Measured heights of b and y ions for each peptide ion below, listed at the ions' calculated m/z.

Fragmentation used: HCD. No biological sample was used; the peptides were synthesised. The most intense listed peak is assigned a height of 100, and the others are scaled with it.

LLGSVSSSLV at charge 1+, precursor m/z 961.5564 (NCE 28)
227.175 <66> (b2)
231.170 <23> (y2)
284.197 <45> (b3)
318.202 <21> (y3)
371.229 <100> (b4)
405.234 <20> (y4)
470.297 <99> (b5)
492.266 <92> (y5)
557.329 <60> (b6)
591.335 <60> (y6)
644.361 <38> (b7)
678.367 <28> (y7)
731.393 <92> (b8)
735.388 <47> (y8)
844.477 <67> (b9)
848.472 <22> (y9)

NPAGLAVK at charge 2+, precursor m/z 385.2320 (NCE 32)
147.113 <100> (y1)
212.103 <21> (b2)
244.166 <5> (y5^2)
246.181 <40> (y2)
279.684 <1> (y6^2)
283.140 <5> (b3)
317.218 <97> (y3)
328.211 <72> (y7^2)
340.162 <3> (b4)
430.302 <13> (y4)
453.246 <2> (b5)
487.324 <59> (y5)
524.283 <2> (b6)
558.361 <77> (y6)
623.351 <1> (b7)
655.414 <14> (y7)

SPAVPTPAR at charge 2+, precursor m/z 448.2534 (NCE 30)
175.119 <4> (y1)
185.092 <15> (b2)
256.129 <57> (b3)
271.158 <5> (y5^2)
320.692 <1> (y6^2)
343.209 <4> (y3)
355.198 <9> (b4)
404.737 <2> (y8^2)
444.257 <2> (y4)
541.309 <100> (y5)
640.378 <10> (y6)
711.415 <14> (y7)
808.468 <1> (y8)

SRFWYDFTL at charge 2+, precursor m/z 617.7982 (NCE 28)
132.102 <22> (y1)
233.150 <46> (y2)
244.140 <4> (b2)
370.679 <1> (b5^2)
380.218 <2> (y3)
391.209 <3> (b3)
428.193 <5> (b6^2)
501.727 <5> (b7^2)
552.251 <17> (b8^2)
577.288 <16> (b4)
658.308 <1> (y5)
740.352 <20> (b5)
855.378 <100> (b6)
1002.447 <77> (b7)
1103.495 <29> (b8)

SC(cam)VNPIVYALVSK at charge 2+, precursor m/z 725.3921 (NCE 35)
147.113 <22> (y1)
234.145 <24> (y2)
248.070 <100> (b2)
333.213 <9> (y3)
347.138 <21> (b3)
446.297 <8> (y4)
461.181 <4> (b4)
495.305 <7> (y9^2)
517.334 <13> (y5)
680.398 <19> (y6)
779.466 <15> (y7)
989.603 <26> (y9)
1103.646 <9> (y10)
1202.714 <5> (y11)

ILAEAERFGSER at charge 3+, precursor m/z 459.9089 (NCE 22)
175.119 <1> (y1)
227.175 <10> (b2)
298.213 <1> (b3)
376.196 <1> (y6^2)
427.255 <1> (b4)
440.717 <1> (y7^2)
448.215 <1> (y4)
476.236 <4> (y8^2)
540.757 <7> (y9^2)
576.276 <100> (y10^2)
595.283 <1> (y5)
632.818 <28> (y11^2)

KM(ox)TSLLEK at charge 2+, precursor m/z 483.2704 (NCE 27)
147.113 <95> (y1)
276.155 <31> (y2)
389.239 <17> (y3)
577.301 <13> (b5)
589.356 <9> (y5)
690.403 <88> (y6)
819.428 <40> (b7)
837.439 <100> (y7)

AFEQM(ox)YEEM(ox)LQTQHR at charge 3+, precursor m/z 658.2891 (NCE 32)
175.119 <40> (y1)
219.113 <78> (b2)
271.146 <4> (y4^2)
312.178 <42> (y2)
335.175 <3> (y5^2)
348.155 <14> (b3)
391.717 <3> (y6^2)
440.236 <32> (y3)
465.235 <13> (y7^2)
476.214 <4> (b4)
529.756 <23> (y8^2)
541.284 <100> (y4)
594.277 <25> (y9^2)
623.249 <3> (b5)
669.343 <87> (y5)
675.809 <60> (y10^2)
749.327 <45> (y11^2)
782.427 <56> (y6)
786.313 <2> (b6)
813.356 <17> (y12^2)
877.877 <23> (y13^2)
929.462 <20> (y7)
951.411 <3> (y14^2)
1044.398 <3> (b8)
1058.505 <26> (y8)
1187.547 <19> (y9)
1350.611 <14> (y10)

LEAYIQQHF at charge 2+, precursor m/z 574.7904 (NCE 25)
166.086 <3> (y1)
243.134 <58> (b2)
303.145 <8> (y2)
314.171 <21> (b3)
336.677 <2> (y5^2)
418.208 <3> (y6^2)
431.204 <6> (y3)
453.727 <6> (y7^2)
477.234 <8> (b4)
559.262 <17> (y4)
590.318 <2> (b5)
672.346 <34> (y5)
718.377 <2> (b6)
835.410 <33> (y6)
906.447 <100> (y7)
1035.489 <14> (y8)

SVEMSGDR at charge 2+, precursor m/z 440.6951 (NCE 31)
175.119 <24> (y1)
187.108 <30> (b2)
217.603 <2> (y4^2)
290.146 <1> (y2)
316.150 <7> (b3)
347.167 <16> (y3)
434.199 <33> (y4)
565.240 <40> (y5)
694.282 <100> (y6)
793.351 <1> (y7)

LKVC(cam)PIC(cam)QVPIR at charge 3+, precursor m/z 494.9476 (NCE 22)
175.119 <4> (y1)
193.132 <10> (y3^2)
242.186 <6> (b2)
242.666 <2> (y4^2)
251.146 <3> (b4^2)
288.203 <2> (y2)
299.673 <2> (b5^2)
341.255 <2> (b3)
356.215 <4> (b6^2)
385.256 <100> (y3)
386.710 <15> (y6^2)
436.230 <15> (b7^2)
484.324 <26> (y4)
491.779 <25> (y8^2)
500.259 <24> (b8^2)
501.285 <18> (b4)
549.794 <11> (b9^2)
598.320 <2> (b10^2)
612.383 <39> (y5)
621.328 <3> (y10^2)
685.376 <6> (y11^2)
711.422 <18> (b6)
772.413 <26> (y6)
871.453 <8> (b7)
982.550 <3> (y8)
999.511 <16> (b8)
1098.580 <3> (b9)

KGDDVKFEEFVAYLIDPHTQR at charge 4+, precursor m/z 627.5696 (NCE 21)
175.119 <1> (y1)
271.146 <2> (y4^2)
301.151 <1> (b3)
303.178 <1> (y2)
319.672 <100> (y5^2)
377.186 <4> (y6^2)
395.708 <1> (b7^2)
404.225 <3> (y3)
416.178 <4> (b4)
433.728 <4> (y7^2)
460.230 <2> (b8^2)
487.261 <1> (y12^3)
490.270 <2> (y8^2)
510.249 <1> (b13^3)
515.246 <2> (b5)
524.751 <3> (b9^2)
541.284 <1> (y4)
547.943 <1> (b14^3)
571.801 <6> (y9^2)
585.638 <1> (b15^3)
598.285 <4> (b10^2)
607.320 <10> (y10^2)
622.312 <2> (y15^3)
638.337 <9> (y5)
643.341 <2> (b6)
647.819 <7> (b11^2)
656.854 <4> (y11^2)
683.338 <6> (b12^2)
698.034 <7> (y17^3)
702.018 <1> (b18^3)
730.388 <3> (y12^2)
736.376 <1> (y18^3)
753.364 <5> (y6)
764.870 <10> (b13^2)
790.409 <1> (b7)
793.725 <8> (y20^3)
794.910 <2> (y13^2)
821.412 <11> (b14^2)
866.448 <2> (y7)
877.954 <3> (b15^2)
935.467 <38> (b16^2)
1365.668 <1> (b12)

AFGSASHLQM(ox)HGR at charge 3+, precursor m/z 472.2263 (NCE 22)
219.113 <12> (b2)
276.134 <1> (b3)
447.722 <1> (y7^2)
450.222 <4> (b9^2)
491.238 <2> (y8^2)
516.235 <1> (y4)
526.756 <4> (y9^2)
570.272 <6> (y10^2)
598.783 <100> (y11^2)
644.293 <1> (y5)
672.317 <9> (y12^2)